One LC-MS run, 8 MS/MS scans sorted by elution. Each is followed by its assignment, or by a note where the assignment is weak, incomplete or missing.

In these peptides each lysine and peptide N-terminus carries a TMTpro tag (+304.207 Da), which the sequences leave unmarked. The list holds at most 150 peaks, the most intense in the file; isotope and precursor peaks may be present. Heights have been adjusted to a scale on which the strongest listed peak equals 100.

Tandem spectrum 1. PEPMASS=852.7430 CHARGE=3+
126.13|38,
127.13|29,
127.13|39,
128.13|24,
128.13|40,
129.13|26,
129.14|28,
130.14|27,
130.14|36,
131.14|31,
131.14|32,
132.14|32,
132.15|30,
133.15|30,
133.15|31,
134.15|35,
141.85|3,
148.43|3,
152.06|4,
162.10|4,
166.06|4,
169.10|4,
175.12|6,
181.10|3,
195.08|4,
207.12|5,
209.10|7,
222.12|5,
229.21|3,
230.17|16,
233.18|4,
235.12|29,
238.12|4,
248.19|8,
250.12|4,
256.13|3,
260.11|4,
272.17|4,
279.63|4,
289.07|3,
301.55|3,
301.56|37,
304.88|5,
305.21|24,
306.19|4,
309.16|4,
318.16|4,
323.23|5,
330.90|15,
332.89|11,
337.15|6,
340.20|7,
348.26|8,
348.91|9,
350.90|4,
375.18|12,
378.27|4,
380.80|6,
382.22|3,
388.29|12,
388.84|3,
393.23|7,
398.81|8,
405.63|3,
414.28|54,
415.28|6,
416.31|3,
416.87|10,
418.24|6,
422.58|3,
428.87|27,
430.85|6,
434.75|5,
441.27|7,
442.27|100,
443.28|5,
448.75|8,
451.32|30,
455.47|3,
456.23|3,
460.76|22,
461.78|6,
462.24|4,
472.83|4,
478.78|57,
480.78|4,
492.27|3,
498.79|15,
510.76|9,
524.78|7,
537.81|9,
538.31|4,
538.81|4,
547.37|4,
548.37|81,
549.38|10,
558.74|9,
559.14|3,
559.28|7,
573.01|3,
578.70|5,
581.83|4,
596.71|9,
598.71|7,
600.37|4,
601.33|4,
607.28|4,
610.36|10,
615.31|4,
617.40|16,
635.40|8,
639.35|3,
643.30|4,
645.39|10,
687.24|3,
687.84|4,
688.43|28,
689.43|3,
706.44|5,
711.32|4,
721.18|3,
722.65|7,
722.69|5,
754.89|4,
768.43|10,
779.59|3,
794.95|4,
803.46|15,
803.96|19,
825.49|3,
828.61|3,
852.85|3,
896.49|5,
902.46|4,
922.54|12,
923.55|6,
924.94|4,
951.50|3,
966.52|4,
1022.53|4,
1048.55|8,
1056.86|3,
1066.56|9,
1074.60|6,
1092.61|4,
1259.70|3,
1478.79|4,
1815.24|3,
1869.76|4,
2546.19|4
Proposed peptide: HPASAQSTPSST(ph)PHAS(ph)PK
Confidence: 60%
Next best: HPASAQSTPS(ph)STPHAS(ph)PK (20%); HPASAQSTPSS(ph)TPHAS(ph)PK (15%)
The fragments leave the site open.
Marked peaks under the best match:
451.32 y1
548.37 y2
462.24 y5 2+
510.76 y6 2+
442.27 b1
610.36 b3
768.43 b5
896.49 b6
448.75 b6 2+
492.27 b7 2+
617.40 y3-H3PO4
688.43 y4-H3PO4
825.49 y5-H3PO4
922.54 y6-H3PO4
461.78 y6-H3PO4 2+
687.84 y10-H3PO4 2+
340.20 b4-H2O 2+
1066.56 b8-H2O
414.28 a1
238.12 PAS-H2O internal
256.13 PAS internal
305.21 intact tag
126.13 tag reporter
127.13 tag reporter
127.13 tag reporter
128.13 tag reporter
128.13 tag reporter
129.13 tag reporter
129.14 tag reporter
130.14 tag reporter
130.14 tag reporter
131.14 tag reporter
131.14 tag reporter
132.14 tag reporter
132.15 tag reporter
133.15 tag reporter
133.15 tag reporter
134.15 tag reporter
415.28 a1 iso1
443.28 b1 iso1
549.38 y2 iso1
689.43 y4-H3PO4 iso1
923.55 y6-H3PO4 iso1

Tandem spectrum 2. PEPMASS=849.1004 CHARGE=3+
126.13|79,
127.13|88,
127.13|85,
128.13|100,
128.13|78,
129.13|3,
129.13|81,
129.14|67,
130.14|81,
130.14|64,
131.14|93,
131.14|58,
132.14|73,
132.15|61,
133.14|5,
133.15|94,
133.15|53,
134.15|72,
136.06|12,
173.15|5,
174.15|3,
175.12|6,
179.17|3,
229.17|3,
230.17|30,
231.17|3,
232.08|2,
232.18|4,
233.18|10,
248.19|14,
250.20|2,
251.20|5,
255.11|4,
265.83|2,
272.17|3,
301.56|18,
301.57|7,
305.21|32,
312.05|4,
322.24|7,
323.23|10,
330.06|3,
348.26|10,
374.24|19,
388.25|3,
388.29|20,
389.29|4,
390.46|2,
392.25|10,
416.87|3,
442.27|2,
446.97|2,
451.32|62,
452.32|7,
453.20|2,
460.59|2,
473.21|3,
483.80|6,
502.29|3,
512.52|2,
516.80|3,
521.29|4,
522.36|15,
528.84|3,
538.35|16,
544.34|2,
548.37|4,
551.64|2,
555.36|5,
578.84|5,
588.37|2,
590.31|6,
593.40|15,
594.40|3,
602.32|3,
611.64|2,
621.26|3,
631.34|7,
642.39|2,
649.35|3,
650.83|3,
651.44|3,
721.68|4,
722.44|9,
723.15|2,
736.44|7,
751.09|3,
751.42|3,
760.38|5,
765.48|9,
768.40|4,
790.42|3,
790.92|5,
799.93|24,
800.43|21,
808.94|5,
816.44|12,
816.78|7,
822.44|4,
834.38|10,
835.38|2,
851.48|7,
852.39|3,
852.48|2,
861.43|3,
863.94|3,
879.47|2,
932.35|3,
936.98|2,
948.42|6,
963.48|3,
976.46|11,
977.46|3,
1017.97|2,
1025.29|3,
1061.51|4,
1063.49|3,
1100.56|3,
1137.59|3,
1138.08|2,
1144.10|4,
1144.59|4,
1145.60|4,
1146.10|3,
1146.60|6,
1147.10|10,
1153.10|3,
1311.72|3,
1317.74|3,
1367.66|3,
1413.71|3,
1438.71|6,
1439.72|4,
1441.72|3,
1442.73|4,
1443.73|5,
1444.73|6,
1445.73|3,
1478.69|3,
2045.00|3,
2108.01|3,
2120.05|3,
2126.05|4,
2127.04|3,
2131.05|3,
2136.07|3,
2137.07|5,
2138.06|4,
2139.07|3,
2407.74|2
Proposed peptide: SQEET(ph)DSTKEEAAK
Confidence: 80%
Next best: S(ph)QEETDSTKEEAAK (20%)
The fragments leave the site open.
Source protein: Secretogranin-3 (Scg3, P47867)
Marked peaks under the best match:
451.32 y1
522.36 y2
593.40 y3
722.44 y4
851.48 y5
642.39 y6 2+
736.44 y8 2+
392.25 b1
649.35 b3
502.29 b2-H2O
631.34 b3-H2O
760.38 b4-H2O
861.43 b5-H3PO4
976.46 b6-H3PO4
1063.49 b7-H3PO4
963.48 b12-H3PO4 2+
816.44 parent-H3PO4 3+
305.21 intact tag
126.13 tag reporter
127.13 tag reporter
127.13 tag reporter
128.13 tag reporter
128.13 tag reporter
129.13 tag reporter
129.13 tag reporter
129.14 tag reporter
130.14 tag reporter
130.14 tag reporter
131.14 tag reporter
131.14 tag reporter
132.14 tag reporter
132.15 tag reporter
133.14 tag reporter
133.15 tag reporter
133.15 tag reporter
134.15 tag reporter
452.32 y1 iso1
594.40 y3 iso1
816.78 parent-H3PO4 3+ iso1
852.48 y5 iso1
977.46 b6-H3PO4 iso1

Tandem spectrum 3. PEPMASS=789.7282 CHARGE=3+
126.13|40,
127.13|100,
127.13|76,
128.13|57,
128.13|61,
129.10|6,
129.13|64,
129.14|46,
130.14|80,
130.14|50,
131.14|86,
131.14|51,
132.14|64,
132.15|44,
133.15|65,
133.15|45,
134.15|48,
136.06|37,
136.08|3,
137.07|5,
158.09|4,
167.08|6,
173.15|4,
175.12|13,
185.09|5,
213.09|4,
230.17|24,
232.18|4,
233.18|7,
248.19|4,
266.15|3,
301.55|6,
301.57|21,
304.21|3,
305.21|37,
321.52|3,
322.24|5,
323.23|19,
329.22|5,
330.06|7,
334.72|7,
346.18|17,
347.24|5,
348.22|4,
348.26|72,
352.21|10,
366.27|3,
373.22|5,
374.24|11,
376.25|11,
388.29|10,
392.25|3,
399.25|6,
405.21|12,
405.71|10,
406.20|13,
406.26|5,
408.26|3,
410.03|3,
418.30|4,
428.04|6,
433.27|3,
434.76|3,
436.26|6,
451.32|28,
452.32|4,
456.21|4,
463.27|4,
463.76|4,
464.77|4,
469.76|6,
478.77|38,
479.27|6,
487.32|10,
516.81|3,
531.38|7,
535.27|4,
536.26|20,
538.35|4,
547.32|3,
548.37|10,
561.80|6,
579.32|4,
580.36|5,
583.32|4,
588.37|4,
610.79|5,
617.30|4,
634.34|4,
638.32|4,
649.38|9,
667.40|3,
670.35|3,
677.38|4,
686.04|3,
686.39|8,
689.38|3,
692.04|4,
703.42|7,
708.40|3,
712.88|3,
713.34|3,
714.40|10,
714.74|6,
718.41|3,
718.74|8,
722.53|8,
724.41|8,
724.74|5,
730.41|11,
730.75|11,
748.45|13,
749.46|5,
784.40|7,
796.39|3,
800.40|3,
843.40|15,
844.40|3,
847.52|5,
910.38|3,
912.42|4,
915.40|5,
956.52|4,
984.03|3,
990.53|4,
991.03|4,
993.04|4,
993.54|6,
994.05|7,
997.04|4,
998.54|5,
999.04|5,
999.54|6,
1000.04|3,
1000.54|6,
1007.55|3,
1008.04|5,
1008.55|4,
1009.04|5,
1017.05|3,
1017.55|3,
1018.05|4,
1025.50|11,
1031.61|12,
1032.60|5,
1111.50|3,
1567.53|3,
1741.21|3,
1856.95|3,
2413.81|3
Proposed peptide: AGGGRPSS(ph)PSPSVVS(ph)EK
Confidence: 90%
Next best: AGGGRPS(ph)SPSPSVVS(ph)EK (10%)
The fragments leave the site open.
Precursor error: +4.1 ppm | Source protein: Calcium-dependent secretion activator 1 (Cadps, Q80TJ1)
Marked peaks under the best match:
451.32 y1
580.36 y2
376.25 b1
433.27 b2
547.32 b4
703.42 b5
352.21 b5 2+
649.38 y3-H3PO4
748.45 y4-H3PO4
847.52 y5-H3PO4
1031.61 y7-H3PO4
686.39 b5-NH3
956.52 b8-H3PO4
478.77 b8-H3PO4 2+
610.79 b10-H2O 2+
348.26 a1
305.21 intact tag
126.13 tag reporter
127.13 tag reporter
127.13 tag reporter
128.13 tag reporter
128.13 tag reporter
129.13 tag reporter
129.14 tag reporter
130.14 tag reporter
130.14 tag reporter
131.14 tag reporter
131.14 tag reporter
132.14 tag reporter
132.15 tag reporter
133.15 tag reporter
133.15 tag reporter
134.15 tag reporter
452.32 y1 iso1
479.27 b8-H3PO4 2+ iso1
749.46 y4-H3PO4 iso1
1032.60 y7-H3PO4 iso1

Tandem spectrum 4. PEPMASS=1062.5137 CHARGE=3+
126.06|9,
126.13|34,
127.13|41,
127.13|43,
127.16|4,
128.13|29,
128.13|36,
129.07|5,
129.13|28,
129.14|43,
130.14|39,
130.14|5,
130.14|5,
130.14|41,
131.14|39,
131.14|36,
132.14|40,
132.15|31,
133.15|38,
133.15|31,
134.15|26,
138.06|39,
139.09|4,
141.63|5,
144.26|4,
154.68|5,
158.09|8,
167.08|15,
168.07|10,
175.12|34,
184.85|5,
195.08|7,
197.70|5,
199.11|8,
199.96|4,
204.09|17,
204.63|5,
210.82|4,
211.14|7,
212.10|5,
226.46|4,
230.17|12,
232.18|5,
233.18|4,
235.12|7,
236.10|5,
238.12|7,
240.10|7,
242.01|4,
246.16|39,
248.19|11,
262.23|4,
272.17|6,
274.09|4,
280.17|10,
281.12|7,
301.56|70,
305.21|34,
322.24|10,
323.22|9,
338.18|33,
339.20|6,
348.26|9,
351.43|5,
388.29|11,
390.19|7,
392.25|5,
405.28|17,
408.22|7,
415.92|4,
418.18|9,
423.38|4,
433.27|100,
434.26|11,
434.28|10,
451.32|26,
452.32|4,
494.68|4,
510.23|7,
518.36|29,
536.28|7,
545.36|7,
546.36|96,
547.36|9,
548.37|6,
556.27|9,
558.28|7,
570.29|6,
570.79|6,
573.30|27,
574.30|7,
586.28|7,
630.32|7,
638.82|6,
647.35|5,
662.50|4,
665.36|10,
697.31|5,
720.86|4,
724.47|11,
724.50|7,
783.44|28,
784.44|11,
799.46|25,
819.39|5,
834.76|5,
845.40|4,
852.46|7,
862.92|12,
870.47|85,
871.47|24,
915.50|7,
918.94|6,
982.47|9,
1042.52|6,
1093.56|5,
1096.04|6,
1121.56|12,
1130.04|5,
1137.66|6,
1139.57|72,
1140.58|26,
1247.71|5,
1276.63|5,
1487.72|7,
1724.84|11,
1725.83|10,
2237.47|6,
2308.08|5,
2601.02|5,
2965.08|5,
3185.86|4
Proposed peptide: QIPSS(ph)PLQQPAS(ph)PNHPGDSPLPTEAR
Confidence: 80%
Next best: QIPS(ph)SPLQQPAS(ph)PNHPGDSPLPTEAR (10%)
The fragments leave the site open.
Source protein: Supervillin (Svil, Q8K4L3)
Marked peaks under the best match:
175.12 y1
246.16 y2
573.30 y5
783.44 y7
870.47 y8
1042.52 y10
1139.57 y11
570.29 y11 2+
1276.63 y12
638.82 y12 2+
1487.72 y14
433.27 b1
546.36 b2
158.09 y1-NH3
556.27 y5-NH3
852.46 y8-H2O
1121.56 y11-H2O
1724.84 y17-H3PO4
862.92 y17-H3PO4 2+
1096.04 y21-H3PO4 2+
799.46 b5-H3PO4
1137.66 b8-H3PO4
405.28 a1
518.36 a2
199.11 PT internal
211.14 IP internal
212.10 PN internal
235.12 HP internal
339.20 PLQ internal
305.21 intact tag
126.13 tag reporter
127.13 tag reporter
127.13 tag reporter
128.13 tag reporter
128.13 tag reporter
129.13 tag reporter
129.14 tag reporter
130.14 tag reporter
130.14 tag reporter
130.14 tag reporter
130.14 tag reporter
131.14 tag reporter
131.14 tag reporter
132.14 tag reporter
132.15 tag reporter
133.15 tag reporter
133.15 tag reporter
134.15 tag reporter
434.28 b1 iso1
547.36 b2 iso1
570.79 y11 2+ iso1
574.30 y5 iso1
784.44 y7 iso1
871.47 y8 iso1
1140.58 y11 iso1
1725.83 y17-H3PO4 iso1

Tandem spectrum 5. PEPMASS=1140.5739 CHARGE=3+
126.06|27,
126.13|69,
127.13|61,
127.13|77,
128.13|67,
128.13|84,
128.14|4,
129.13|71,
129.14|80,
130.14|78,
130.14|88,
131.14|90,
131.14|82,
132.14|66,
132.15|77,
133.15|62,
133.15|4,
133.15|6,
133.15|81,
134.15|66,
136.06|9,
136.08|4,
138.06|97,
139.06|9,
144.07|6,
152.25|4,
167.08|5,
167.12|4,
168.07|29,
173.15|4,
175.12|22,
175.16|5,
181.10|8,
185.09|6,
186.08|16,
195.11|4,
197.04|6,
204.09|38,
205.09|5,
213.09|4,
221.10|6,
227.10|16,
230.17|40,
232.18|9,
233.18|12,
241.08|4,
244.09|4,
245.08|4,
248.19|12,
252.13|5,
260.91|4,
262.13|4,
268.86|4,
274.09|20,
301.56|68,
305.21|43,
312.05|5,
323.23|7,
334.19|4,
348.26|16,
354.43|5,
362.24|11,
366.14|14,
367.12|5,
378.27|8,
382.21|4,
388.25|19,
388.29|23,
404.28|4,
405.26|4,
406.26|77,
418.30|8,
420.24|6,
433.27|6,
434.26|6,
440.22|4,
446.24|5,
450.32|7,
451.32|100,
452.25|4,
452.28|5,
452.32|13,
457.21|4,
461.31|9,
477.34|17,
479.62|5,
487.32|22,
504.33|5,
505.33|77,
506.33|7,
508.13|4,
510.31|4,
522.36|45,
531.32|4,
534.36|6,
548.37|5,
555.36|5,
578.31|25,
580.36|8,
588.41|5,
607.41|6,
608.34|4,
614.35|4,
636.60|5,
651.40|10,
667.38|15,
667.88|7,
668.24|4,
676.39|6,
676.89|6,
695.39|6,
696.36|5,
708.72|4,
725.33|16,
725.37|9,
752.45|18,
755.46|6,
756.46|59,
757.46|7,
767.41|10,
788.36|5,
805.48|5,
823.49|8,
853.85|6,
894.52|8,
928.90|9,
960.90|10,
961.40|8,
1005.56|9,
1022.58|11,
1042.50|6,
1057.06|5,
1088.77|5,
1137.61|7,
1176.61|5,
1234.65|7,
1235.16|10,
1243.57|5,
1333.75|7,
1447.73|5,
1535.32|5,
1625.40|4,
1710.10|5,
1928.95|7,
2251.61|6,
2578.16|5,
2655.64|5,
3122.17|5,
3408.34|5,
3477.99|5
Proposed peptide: TVPAT(ph)PPRTGSPLTVAT(ph)GNDQAATEAK
Confidence: 65%
Next best: TVPAT(ph)PPRTGSPLT(ph)VATGNDQAATEAK (25%)
The fragments leave the site open.
Source protein: SH3-containing GRB2-like protein 3-interacting protein 1 (Sgip1, Q8VD37)
Marked peaks under the best match:
451.32 y1
522.36 y2
651.40 y3
752.45 y4
823.49 y5
894.52 y6
1022.58 y7
1137.61 y8
406.26 b1
505.33 b2
805.48 y5-H2O
1005.56 y7-NH3
696.36 y11-H3PO4 2+
1234.65 y22-H3PO4 2+
487.32 b2-H2O
756.46 b5-H3PO4
676.39 b11-H3PO4 2+
378.27 a1
477.34 a2
305.21 intact tag
126.13 tag reporter
127.13 tag reporter
127.13 tag reporter
128.13 tag reporter
128.13 tag reporter
128.14 tag reporter
129.13 tag reporter
129.14 tag reporter
130.14 tag reporter
130.14 tag reporter
131.14 tag reporter
131.14 tag reporter
132.14 tag reporter
132.15 tag reporter
133.15 tag reporter
133.15 tag reporter
133.15 tag reporter
133.15 tag reporter
134.15 tag reporter
452.32 y1 iso1
506.33 b2 iso1
676.89 b11-H3PO4 2+ iso1
757.46 b5-H3PO4 iso1
1235.16 y22-H3PO4 2+ iso1

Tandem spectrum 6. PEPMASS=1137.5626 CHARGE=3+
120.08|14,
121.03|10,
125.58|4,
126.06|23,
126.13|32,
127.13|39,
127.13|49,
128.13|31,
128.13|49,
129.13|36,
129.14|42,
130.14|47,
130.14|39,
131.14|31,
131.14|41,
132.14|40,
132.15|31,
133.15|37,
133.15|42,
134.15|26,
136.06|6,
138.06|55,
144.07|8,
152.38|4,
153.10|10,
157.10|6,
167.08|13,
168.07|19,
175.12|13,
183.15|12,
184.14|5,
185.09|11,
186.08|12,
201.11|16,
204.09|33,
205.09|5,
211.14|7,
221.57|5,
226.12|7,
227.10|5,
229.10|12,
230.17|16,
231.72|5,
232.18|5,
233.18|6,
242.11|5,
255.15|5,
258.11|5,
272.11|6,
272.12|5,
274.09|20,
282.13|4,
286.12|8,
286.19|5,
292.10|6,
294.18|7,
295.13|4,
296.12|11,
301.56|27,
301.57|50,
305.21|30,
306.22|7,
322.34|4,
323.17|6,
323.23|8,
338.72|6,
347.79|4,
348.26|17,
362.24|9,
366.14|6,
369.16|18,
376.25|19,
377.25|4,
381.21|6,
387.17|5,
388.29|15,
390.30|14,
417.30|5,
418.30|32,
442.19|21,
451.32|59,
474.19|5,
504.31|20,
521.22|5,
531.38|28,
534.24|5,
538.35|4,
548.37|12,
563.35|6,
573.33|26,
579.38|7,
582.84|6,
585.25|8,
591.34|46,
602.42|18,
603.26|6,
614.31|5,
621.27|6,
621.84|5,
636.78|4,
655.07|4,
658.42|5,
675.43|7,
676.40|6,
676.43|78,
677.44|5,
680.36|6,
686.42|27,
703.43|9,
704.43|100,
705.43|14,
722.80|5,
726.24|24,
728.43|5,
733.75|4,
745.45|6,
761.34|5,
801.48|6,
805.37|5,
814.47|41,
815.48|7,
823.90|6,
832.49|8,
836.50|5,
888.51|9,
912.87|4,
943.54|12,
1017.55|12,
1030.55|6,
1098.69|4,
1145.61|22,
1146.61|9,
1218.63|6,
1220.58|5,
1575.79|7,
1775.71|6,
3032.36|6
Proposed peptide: AQSLPSEQPMGTFSPLTTSDTSS(ph)PQK
Confidence: 85%
Next best: another sequence or form (15%)
Precursor error: +1.5 ppm | Source protein: Serine/threonine-protein kinase PAK 6 (Pak6, Q3ULB5)
Marked peaks:
451.32 y1
579.38 y2
676.43 y3
338.72 y3 2+
376.25 b1
504.31 b2
591.34 b3
704.43 b4
801.48 b5
888.51 b6
1017.55 b7
1145.61 b8
658.42 y3-H2O
745.45 y4-H3PO4
832.49 y5-H3PO4
573.33 b3-H2O
686.42 b4-H2O
348.26 a1
563.35 a3
286.12 PMG internal
387.17 PMGT internal
442.19 PSEQ internal
534.24 PMGTF internal
621.27 PMGTFS internal
120.08 imm F
305.21 intact tag
126.13 tag reporter
127.13 tag reporter
127.13 tag reporter
128.13 tag reporter
128.13 tag reporter
129.13 tag reporter
129.14 tag reporter
130.14 tag reporter
130.14 tag reporter
131.14 tag reporter
131.14 tag reporter
132.14 tag reporter
132.15 tag reporter
133.15 tag reporter
133.15 tag reporter
134.15 tag reporter
306.22 intact tag iso1
377.25 b1 iso1
677.44 y3 iso1
705.43 b4 iso1
1146.61 b8 iso1

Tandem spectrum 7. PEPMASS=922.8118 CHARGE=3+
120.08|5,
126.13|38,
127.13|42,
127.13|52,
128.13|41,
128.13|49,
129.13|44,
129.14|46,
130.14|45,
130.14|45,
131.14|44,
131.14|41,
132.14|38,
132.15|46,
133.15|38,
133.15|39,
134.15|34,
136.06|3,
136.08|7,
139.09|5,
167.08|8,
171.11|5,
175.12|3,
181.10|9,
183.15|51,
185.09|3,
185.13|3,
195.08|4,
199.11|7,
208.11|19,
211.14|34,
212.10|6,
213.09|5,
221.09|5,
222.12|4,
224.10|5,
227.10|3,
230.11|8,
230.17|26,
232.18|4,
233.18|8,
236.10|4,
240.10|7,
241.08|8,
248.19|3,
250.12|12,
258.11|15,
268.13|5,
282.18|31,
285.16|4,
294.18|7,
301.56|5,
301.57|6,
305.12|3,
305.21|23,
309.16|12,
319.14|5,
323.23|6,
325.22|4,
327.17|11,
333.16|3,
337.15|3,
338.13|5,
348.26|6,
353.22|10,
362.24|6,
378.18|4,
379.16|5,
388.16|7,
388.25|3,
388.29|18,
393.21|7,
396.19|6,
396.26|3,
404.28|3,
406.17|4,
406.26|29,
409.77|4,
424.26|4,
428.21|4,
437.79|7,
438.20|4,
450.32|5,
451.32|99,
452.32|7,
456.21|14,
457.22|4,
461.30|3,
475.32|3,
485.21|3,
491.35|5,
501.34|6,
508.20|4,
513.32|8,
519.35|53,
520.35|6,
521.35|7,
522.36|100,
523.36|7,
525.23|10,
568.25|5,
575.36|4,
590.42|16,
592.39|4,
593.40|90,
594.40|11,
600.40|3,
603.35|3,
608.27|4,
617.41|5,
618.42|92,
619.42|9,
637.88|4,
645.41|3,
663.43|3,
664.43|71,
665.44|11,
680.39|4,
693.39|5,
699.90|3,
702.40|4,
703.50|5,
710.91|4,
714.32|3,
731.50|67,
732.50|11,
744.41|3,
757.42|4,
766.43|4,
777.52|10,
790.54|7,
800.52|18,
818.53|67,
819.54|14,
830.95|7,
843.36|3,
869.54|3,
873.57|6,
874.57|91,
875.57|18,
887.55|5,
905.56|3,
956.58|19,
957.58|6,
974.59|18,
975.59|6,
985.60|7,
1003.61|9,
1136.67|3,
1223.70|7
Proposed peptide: TLVLSSS(ph)PTS(ph)PTQEPLAAAK
Confidence: 70%
Next best: TLVLSSS(ph)PT(ph)SPTQEPLAAAK (10%); TLVLSSS(ph)PTSPT(ph)QEPLAAAK (5%); TLVLSS(ph)SPTS(ph)PTQEPLAAAK (5%)
The fragments leave the site open.
Source protein: Rab-3A-interacting protein (Rab3ip, Q68EF0)
Marked peaks under the best match:
451.32 y1
522.36 y2
593.40 y3
664.43 y4
777.52 y5
874.57 y6
437.79 y6 2+
1003.61 y7
406.26 b1
519.35 b2
618.42 b3
731.50 b4
818.53 b5
905.56 b6
985.60 y7-H2O
699.90 y11-H3PO4 2+
501.34 b2-H2O
600.40 b3-H2O
800.52 b5-H2O
887.55 b6-H2O
974.59 b7-H3PO4
491.35 a2
590.42 a3
703.50 a4
790.54 a5
171.11 PT-CO internal
181.10 PT-H2O internal
183.15 PL-CO internal
185.13 LA internal
199.11 PT internal
211.14 PL internal
212.10 TQ-H2O internal
227.10 EP internal
230.11 TQ internal
240.10 QE-H2O internal
258.11 QE internal
282.18 PLA internal
309.16 PTQ-H2O internal
327.17 PTQ internal
353.22 PLAA internal
424.26 PLAAA internal
456.21 PTQE internal
305.21 intact tag
126.13 tag reporter
127.13 tag reporter
127.13 tag reporter
128.13 tag reporter
128.13 tag reporter
129.13 tag reporter
129.14 tag reporter
130.14 tag reporter
130.14 tag reporter
131.14 tag reporter
131.14 tag reporter
132.14 tag reporter
132.15 tag reporter
133.15 tag reporter
133.15 tag reporter
134.15 tag reporter
452.32 y1 iso1
520.35 b2 iso1
523.36 y2 iso1
594.40 y3 iso1
619.42 b3 iso1
665.44 y4 iso1
732.50 b4 iso1
819.54 b5 iso1
875.57 y6 iso1
975.59 b7-H3PO4 iso1

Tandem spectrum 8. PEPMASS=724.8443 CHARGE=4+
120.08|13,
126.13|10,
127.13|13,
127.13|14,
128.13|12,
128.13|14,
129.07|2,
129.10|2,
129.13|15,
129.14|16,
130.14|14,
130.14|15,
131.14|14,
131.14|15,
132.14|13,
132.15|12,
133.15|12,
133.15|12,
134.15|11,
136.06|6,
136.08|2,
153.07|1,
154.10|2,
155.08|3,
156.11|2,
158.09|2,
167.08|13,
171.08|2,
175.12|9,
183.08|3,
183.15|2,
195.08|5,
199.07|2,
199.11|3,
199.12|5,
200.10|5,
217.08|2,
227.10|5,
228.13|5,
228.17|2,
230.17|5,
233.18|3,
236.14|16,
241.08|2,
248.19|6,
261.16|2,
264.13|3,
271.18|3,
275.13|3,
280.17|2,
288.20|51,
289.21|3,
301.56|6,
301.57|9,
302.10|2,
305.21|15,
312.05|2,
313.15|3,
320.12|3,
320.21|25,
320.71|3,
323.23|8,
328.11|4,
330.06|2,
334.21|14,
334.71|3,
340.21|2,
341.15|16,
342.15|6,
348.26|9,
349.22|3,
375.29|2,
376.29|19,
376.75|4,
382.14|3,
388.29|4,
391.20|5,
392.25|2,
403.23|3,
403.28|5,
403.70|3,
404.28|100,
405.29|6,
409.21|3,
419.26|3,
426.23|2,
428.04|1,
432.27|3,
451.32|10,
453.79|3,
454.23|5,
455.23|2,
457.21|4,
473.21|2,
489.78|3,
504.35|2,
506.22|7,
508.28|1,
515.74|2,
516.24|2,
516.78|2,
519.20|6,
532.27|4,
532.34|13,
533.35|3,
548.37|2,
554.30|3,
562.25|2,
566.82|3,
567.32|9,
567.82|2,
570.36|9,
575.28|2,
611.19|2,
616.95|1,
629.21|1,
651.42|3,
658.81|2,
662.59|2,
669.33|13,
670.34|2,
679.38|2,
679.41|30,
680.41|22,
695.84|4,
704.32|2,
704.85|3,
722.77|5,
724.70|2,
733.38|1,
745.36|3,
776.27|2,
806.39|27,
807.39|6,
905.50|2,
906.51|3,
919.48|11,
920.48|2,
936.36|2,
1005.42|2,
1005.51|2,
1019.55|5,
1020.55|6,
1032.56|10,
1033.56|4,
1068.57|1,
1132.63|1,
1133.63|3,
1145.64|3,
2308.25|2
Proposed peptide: VPS(ph)PLT(ph)DEEGDFILIHHEDLR
Confidence: 99%
Precursor error: +2.2 ppm | Source protein: Coiled-coil and C2 domain-containing protein 1B (Cc2d1b, Q8BRN9)
Marked peaks:
175.12 y1
288.20 y2
403.23 y3
532.27 y4
669.33 y5
806.39 y6
403.70 y6 2+
919.48 y7
1032.56 y8
516.78 y8 2+
1145.64 y9
404.28 b1
158.09 y1-NH3
271.18 y2-NH3
508.28 y8-NH3 2+
570.36 b3-H3PO4
376.29 a1
261.16 FI internal
275.13 HH internal
302.10 EGD internal
320.12 GDF internal
382.14 HED internal
519.20 HHED internal
120.08 imm F
305.21 intact tag
126.13 tag reporter
127.13 tag reporter
127.13 tag reporter
128.13 tag reporter
128.13 tag reporter
129.13 tag reporter
129.14 tag reporter
130.14 tag reporter
130.14 tag reporter
131.14 tag reporter
131.14 tag reporter
132.14 tag reporter
132.15 tag reporter
133.15 tag reporter
133.15 tag reporter
134.15 tag reporter
289.21 y2 iso1
405.29 b1 iso1
670.34 y5 iso1
807.39 y6 iso1
920.48 y7 iso1
1033.56 y8 iso1

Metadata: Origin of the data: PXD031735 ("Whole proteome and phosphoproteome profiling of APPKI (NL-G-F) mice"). This one is from Mus musculus. Conditions of this sample: material: brain. Peptides were generated by digestion with trypsin. Setup: Q Exactive HF, HCD.